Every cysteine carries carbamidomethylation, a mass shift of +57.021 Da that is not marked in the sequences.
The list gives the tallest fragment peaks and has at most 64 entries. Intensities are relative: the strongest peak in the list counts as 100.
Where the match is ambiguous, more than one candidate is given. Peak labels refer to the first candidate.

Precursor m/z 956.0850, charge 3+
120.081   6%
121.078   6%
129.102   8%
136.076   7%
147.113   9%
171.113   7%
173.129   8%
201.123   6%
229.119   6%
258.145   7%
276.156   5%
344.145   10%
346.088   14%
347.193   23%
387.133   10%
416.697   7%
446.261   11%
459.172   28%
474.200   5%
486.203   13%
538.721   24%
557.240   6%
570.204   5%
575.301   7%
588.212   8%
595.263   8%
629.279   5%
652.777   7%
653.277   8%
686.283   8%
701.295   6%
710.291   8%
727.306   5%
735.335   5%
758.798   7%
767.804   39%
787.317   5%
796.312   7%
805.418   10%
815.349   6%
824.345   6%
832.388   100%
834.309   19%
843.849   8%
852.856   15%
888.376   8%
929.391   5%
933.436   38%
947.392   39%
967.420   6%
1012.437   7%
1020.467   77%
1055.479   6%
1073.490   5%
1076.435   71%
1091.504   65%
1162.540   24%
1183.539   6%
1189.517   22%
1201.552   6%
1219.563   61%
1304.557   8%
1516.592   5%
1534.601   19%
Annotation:
mz,ion
147.113,y1 +K
276.156,y2 +E
347.193,y3 +A
446.261,y4 +V
575.301,y5 +E
735.335,y6 +C
832.388,y7 +P
416.697,y7++
933.436,y8 +T
1020.467,y9 +S
1091.504,y10 +A
1162.540,y11 +A
1219.563,y12 +G
834.309,b7
947.392,b8 +L
474.200,b8++
1076.435,b9 +E
538.721,b9++
1189.517,b10 +L
595.263,b10++
1304.557,b11 +D
652.777,b11++
710.291,b12++ +D
1534.601,b13 +D
767.804,b13++
824.345,b14++ +L
852.856,b15++ +G
888.376,b16++ +A
129.102,y1-H2O
258.145,y2-H2O
1073.490,y10-H2O
1201.552,y12-H2O
929.391,b8-H2O
1012.437,b9-CH4SO
1516.592,b13-H2O
758.798,b13-H2O++
843.849,b15-H2O++
171.113,int(LG)
201.123,int(LD-CO)
229.119,int(LD)
344.145,int(LDD)
346.088,int(DDD)
387.133,int(PCE)
459.172,int(LDDD)
486.203,int(PCEV)
557.240,int(PCEVA)
686.283,int(PCEVAE)
120.081,immonium F
653.277,b11++ isotope
Candidate: M[Oxidation]SAHEDFLELDDDLGAASTPCEVAEK
Match probability: 0.99
Modified residues: oxidation on M1 | Chemical formula: C119H184N30O48S2 | Calculated mass: 2865.2321 Da | Precursor mass error: +0.4 ppm | Organism: Arabidopsis thaliana | Neutral mass: 2865.233 Da | Residues whose order the peaks leave open: M1-F7

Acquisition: The biological material was derived from Arabidopsis thaliana. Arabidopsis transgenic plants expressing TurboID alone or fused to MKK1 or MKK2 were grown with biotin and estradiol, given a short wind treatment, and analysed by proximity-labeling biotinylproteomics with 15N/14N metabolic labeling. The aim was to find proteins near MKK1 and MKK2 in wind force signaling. Recorded for this sample: material: aerial parts; treatment: wind 4 m/s for 5 min; genotype: MKK1-TurboID transgenic. Acquisition was done on Orbitrap Fusion Lumos.